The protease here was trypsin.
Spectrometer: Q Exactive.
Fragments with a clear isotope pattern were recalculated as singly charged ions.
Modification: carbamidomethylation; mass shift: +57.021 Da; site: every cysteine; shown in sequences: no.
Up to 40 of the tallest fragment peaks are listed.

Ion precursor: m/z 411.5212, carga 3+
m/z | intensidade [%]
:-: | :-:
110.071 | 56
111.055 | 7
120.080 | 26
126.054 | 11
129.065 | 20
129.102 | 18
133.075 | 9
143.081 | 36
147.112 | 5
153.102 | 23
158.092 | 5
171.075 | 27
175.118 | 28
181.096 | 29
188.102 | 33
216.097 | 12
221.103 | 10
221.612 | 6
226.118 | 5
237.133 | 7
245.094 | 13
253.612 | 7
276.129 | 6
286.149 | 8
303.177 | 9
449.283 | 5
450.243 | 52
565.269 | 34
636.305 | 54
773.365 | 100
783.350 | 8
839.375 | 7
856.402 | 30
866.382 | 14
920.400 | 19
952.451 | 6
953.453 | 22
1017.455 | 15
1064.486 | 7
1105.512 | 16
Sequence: NTPM(+15.99)HADFQR
Conf.: 0.99
Mods: oxidation on M4 | Error: +1.1 ppm | Intensity explained: 64% | Cleavages seen: 8 of 9 | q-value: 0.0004 | Precursor neutral mass: 1231.542 Da | Stretches of unproven order: N1-T2
Fragment ions:
m/z 110.071: immonium H
m/z 120.080: immonium F
m/z 158.092: y1-NH3
m/z 175.118: y1
m/z 188.102: a2
m/z 216.097: b2
m/z 245.094: int(PM(+15.99))
m/z 286.149: y2-NH3
m/z 303.177: y2
m/z 450.243: y3
m/z 565.269: y4
m/z 636.305: y5
m/z 773.365: y6
m/z 856.402: y7-CH4SO
m/z 920.400: y7
m/z 953.453: y8-CH4SO
m/z 1017.455: y8